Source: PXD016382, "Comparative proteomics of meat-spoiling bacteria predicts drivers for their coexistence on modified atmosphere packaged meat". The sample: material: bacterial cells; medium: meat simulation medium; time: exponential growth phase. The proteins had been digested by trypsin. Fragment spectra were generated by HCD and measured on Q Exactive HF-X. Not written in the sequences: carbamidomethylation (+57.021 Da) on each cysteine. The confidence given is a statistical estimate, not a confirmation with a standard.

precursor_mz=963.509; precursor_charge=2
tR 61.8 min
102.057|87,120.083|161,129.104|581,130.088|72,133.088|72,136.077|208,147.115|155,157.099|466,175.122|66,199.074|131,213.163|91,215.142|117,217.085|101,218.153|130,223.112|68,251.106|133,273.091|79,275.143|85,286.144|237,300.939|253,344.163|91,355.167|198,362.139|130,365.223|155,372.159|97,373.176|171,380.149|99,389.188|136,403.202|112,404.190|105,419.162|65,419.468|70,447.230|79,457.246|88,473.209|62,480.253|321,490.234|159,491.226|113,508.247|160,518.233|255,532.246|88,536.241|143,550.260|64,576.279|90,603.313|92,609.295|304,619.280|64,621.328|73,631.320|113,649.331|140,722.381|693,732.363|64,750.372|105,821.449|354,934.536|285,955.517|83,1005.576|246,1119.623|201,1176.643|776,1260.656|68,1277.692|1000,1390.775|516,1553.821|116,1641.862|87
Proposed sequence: GVESYLTGNALVLEDFAK (99%)
Molecular formula: C87H136N20O29; Explained intensity: 80%; Bond coverage: 16 of 17; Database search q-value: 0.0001
Marked peaks: 147.115 y1 | 218.153 y2 | 365.223 y3 | 480.253 y4 | 609.295 y5 | 722.381 y6 | 821.449 y7 | 934.536 y8 | 1005.576 y9 | 1119.623 y10 | 1176.643 y11 | 1277.692 y12 | 1390.775 y13 | 157.099 b2 | 286.144 b3 | 373.176 b4 | 536.241 b5 | 649.331 b6 | 750.372 b7 | 130.088 y1-NH3 | 1260.656 y12-NH3 | 355.167 b4-H2O | 518.233 b5-H2O | 631.320 b6-H2O | 732.363 b7-H2O | 129.104 a2 | 508.247 a5 | 621.328 a6 | 199.074 internal ES-H2O | 213.163 internal LV | 215.142 internal LT | 217.085 internal ES | 223.112 internal SY-CO | 251.106 internal SY | 344.163 internal TGNA | 362.139 internal ESY-H2O | 380.149 internal ESY | 102.057 imm E | 120.083 imm F | 136.077 imm Y